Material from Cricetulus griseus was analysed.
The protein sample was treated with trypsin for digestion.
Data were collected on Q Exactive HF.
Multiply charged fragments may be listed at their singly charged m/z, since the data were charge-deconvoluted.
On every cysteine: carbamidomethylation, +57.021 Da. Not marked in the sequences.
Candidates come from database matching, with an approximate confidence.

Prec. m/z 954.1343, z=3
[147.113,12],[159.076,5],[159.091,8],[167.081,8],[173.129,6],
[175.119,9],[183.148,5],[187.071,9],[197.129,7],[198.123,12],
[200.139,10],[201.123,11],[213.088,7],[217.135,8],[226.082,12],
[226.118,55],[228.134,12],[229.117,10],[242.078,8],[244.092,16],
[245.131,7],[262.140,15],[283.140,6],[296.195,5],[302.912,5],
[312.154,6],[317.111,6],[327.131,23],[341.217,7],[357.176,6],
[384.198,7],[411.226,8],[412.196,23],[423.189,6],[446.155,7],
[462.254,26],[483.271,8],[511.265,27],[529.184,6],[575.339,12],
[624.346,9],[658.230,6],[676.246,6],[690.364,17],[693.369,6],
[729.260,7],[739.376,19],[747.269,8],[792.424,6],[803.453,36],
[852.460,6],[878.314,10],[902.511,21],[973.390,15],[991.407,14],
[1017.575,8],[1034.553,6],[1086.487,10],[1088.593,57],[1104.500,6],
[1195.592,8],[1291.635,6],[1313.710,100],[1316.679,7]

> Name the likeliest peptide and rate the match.
DSGGETEAMLLNETVPQWVIDITVDK (confidence 99%)

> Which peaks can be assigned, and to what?
147.113 → y1
159.076 → internal GE-CO
159.091 → Imm-W
173.129 → internal TV-CO
187.071 → internal GE
197.129 → internal VP
198.123 → internal PQ-CO
200.139 → internal LN-CO
201.123 → internal TV
217.135 → internal ML-CO
226.082 → internal NE-H2O
226.118 → internal PQ
228.134 → internal LN
229.117 → internal ID
242.078 → b3-H2O
244.092 → internal NE
245.131 → internal ML
262.140 → y2
317.111 → b4
341.217 → internal LLN
357.176 → internal LNE
412.196 → internal PQW
446.155 → b5
462.254 → y4
511.265 → internal VPQW
529.184 → b6-H2O
575.339 → y5
624.346 → internal PQWVI
658.230 → b7-H2O
676.246 → b7
690.364 → y6
729.260 → b8-H2O
739.376 → internal PQWVID
747.269 → b8
803.453 → y7
878.314 → b9
902.511 → y8
973.390 → b10-H2O
991.407 → b10
1086.487 → b11-H2O
1088.593 → y9
1104.500 → b11
1313.710 → y11

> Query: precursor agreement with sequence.
Calculated m/z: 954.1355; error: -1.3 ppm.

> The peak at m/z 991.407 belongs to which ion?
For m/z 991.407, the assignment is b10: the first 10 residues (DSGGETEAML), charge 1+.

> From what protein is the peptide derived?
WD repeat-containing protein 48 (H671_4g11824, A0A061I8X4), residues 457 to 482 (shared; other genes: 1).